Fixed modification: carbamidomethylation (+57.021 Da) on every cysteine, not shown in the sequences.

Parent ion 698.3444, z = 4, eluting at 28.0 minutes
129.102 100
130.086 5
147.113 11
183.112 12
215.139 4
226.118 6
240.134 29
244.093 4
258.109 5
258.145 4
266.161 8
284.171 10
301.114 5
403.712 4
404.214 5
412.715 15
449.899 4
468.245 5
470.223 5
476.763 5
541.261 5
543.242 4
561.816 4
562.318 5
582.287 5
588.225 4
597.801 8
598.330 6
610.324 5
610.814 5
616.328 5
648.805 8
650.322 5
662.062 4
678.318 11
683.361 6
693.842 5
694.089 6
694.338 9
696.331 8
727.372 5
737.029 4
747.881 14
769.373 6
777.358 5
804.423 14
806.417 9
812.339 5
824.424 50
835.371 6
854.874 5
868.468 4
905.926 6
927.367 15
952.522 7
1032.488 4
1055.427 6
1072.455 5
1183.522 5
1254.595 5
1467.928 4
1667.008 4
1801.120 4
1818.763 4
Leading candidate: [Gln->pyro-Glu]-QVEKNDDDQKIEQDGIKPEDKAHK 0.99
Modified residues: cyclisation to pyroglutamate on the N-terminus | Monoisotopic mass: 2789.3468 Da | Matched intensity: 82% | Bond coverage: 16 of 23 | Species: Homo sapiens | Precursor neutral mass: 2789.348 Da | Order not shown by the fragments: Q1-K4, G15-I16, D20-A22
Matched peaks: 129.102: y_1-H2O, 130.086: y_1-NH3, 147.113: y_1, 183.112: a_2, 240.134: int(EK-H2O), 244.093: int(DQ), 258.109: int(EQ), 258.145: int(EK), 266.161: y_2-H2O, 284.171: y_2, 301.114: int(QDG), 403.712: y_7-H2O^2+, 412.715: y_7^2+, 468.245: b_4, 470.223: int(KPED), 476.763: y_8^2+, 541.261: int(PEDKA), 561.816: y_10^2+, 562.318: y_10^2+ M+1, 582.287: b_5, 598.330: y_5, 610.324: y_11-H2O^2+, 610.814: y_11-NH3^2+, 648.805: b_11^2+, 678.318: int(PEDKAH), 683.361: y_12^2+, 693.842: parent-H2O^4+, 694.089: parent-NH3^4+, 694.338: parent-NH3^4+ M+1, 727.372: y_6, 737.029: y_19^3+, 747.881: y_13^2+, 777.358: b_13^2+, 804.423: y_14^2+, 806.417: y_7-H2O, 812.339: b_7, 824.424: y_7, 854.874: b_15-NH3^2+, 868.468: y_15^2+, 927.367: b_8, 952.522: y_8, 1032.488: b_18^2+, 1055.427: b_9, 1183.522: b_10

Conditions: Biological source: Homo sapiens. Digestion protease: trypsin. Peptide fragmentation: HCD.